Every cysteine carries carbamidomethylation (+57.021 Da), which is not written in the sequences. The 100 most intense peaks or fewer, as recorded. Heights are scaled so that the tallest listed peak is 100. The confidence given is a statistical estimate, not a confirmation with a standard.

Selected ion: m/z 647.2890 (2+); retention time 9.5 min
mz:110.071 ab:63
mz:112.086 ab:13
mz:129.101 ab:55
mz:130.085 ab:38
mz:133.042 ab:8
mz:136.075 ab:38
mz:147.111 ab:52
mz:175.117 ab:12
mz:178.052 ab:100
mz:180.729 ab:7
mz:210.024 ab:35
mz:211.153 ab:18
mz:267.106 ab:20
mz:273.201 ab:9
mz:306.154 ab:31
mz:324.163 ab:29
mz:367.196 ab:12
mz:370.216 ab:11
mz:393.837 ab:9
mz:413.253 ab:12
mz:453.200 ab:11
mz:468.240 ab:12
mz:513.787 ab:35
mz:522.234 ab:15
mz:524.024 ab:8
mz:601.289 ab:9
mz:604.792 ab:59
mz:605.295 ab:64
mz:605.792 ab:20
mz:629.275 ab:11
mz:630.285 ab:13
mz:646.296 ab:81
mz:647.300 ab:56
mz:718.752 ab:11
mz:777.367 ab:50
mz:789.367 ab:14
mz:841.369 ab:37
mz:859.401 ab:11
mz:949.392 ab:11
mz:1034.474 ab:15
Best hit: SVHEPM[Oxidation]ETGYK [confident]
PTMs: oxidation on M6 | Theoretical neutral mass: 1292.5707 Da | Precursor error: -5.6 ppm | Bonds covered: 5 of 10 | Residues whose order the peaks leave open: S1-H3, P5-E7, G9-Y10
Marked peaks: 110.071: H immonium | 129.101: y1-H2O | 130.085: y1-NH3 | 136.075: Y immonium | 147.111: y1 | 306.154: b3-H2O | 324.163: b3 | 367.196: y3 | 468.240: y4 | 777.367: y7-CH4SO | 841.369: y7

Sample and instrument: The sample originates from Streptomyces coelicolor A3(2). Protease for the digest: trypsin. The peptide ions were fragmented by HCD; the mass spectrometer was Q Exactive.